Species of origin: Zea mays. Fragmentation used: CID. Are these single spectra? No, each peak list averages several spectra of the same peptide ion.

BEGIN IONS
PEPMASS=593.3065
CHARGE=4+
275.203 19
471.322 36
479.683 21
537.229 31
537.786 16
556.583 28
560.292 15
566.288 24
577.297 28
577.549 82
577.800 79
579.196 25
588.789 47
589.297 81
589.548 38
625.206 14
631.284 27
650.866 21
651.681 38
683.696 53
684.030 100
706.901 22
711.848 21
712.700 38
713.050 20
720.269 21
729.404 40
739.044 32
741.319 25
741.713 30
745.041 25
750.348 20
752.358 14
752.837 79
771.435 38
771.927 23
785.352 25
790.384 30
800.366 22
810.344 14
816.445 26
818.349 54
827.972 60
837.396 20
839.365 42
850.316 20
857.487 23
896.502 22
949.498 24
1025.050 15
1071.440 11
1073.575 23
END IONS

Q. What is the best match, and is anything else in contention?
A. {"M[+15.9949]SSPC[+57.0215]HIELILSEKEEPVKK": "near certain"}

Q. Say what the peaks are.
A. 275.203: y2; 471.322: y4; 479.683: b8^2+; 577.297: prec-64^4+; 579.196: b5; 588.789: prec-18^4+; 683.696: y17^3+; 684.030: y17^3+ M+1; 706.901: y12^2+; 712.700: y18^3+; 729.404: y6; 741.713: y19^3+; 750.348: int. PC[+57.0215]HIEL; 771.435: y13^2+; 771.927: y13^2+ M+1; 827.972: y14^2+; 857.487: y7; 896.502: y15^2+; 1025.050: y17^2+; 1071.440: b9; 1073.575: y9

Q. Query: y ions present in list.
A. y2, y4, y6, y7, y9, y12, y13, y14, y15, y17, y18 and y19.

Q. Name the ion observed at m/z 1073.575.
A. m/z 1073.575 is identified as y9, representing the last 9 residues (SEKEEPVKK), charge 1+.

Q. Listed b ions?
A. b5, b8 and b9.